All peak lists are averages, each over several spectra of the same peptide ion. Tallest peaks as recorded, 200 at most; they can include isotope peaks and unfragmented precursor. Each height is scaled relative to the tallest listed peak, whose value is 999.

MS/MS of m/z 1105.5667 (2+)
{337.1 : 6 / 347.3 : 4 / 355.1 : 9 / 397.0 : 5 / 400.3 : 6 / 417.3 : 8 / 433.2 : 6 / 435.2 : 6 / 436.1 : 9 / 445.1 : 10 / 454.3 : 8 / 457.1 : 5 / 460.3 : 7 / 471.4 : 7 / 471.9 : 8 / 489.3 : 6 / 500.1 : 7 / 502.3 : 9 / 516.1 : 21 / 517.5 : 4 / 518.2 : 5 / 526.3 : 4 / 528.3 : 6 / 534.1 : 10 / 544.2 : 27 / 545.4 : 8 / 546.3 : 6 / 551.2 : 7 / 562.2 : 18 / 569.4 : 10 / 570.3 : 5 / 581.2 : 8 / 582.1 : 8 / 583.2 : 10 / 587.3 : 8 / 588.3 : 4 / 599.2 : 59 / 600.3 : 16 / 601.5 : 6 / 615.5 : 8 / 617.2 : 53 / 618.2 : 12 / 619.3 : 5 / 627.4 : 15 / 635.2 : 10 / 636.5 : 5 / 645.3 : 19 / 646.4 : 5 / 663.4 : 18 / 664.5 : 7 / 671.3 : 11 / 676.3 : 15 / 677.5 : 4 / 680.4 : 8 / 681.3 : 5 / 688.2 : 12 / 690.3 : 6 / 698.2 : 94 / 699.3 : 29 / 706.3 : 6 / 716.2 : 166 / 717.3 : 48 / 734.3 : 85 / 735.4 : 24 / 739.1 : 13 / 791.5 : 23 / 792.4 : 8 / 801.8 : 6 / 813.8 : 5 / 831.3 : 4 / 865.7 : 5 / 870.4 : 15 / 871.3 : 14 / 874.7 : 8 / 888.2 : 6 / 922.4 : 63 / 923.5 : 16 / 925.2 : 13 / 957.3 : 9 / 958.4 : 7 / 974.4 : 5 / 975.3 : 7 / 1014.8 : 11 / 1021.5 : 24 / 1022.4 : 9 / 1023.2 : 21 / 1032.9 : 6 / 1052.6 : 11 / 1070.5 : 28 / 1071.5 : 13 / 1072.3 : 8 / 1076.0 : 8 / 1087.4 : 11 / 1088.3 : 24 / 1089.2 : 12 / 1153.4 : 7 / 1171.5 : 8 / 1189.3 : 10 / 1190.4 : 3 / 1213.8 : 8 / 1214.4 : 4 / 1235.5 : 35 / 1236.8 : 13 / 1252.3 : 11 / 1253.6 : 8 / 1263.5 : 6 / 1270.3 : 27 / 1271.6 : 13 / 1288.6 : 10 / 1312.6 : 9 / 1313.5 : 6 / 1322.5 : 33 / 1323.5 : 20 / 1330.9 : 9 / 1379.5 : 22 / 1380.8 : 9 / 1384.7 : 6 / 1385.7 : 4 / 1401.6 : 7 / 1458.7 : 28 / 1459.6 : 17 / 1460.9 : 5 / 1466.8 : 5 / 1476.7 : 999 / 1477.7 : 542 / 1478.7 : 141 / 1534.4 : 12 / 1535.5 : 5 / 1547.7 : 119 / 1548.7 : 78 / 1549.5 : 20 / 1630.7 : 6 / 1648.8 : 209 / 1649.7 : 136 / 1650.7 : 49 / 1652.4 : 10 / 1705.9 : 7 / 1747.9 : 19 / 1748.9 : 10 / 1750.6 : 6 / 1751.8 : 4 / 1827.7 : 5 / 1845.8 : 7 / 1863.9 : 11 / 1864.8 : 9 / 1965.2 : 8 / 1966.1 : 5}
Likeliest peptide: FDVTVTAPGSLTVMDSELTVK
Assignment confidence: near certain, 99%
PTMs: none; Chemical formula: C97H160N22O34S; Calculated monoisotopic mass: 2209.1188 Da; Protein match: Ovostatin (P20740); Taxon: Gallus gallus; Order not shown by the fragments: F1-V5, L11-T12, D15-K21
Explained peaks: {"544.2": "b5-18", "716.2": "b7-18", "734.3": "b7", "735.4": "b7 isotope", "791.5": "y7", "792.4": "y7 isotope", "922.4": "y8", "923.5": "y8 isotope", "1021.5": "y9", "1022.4": "y9 isotope", "1023.2": "y20-18^2", "1070.5": "b11-18", "1071.5": "b11-18 isotope", "1235.5": "y11", "1322.5": "y12", "1323.5": "y12 isotope", "1379.5": "y13", "1458.7": "y14-18", "1459.6": "y14-18 isotope", "1476.7": "y14", "1477.7": "y14 isotope", "1547.7": "y15", "1548.7": "y15 isotope", "1648.8": "y16", "1649.7": "y16 isotope"}

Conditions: The analysed material came from Gallus gallus. The data were collected using CID fragmentation. Fragment m/z values are accurate only to about 0.5.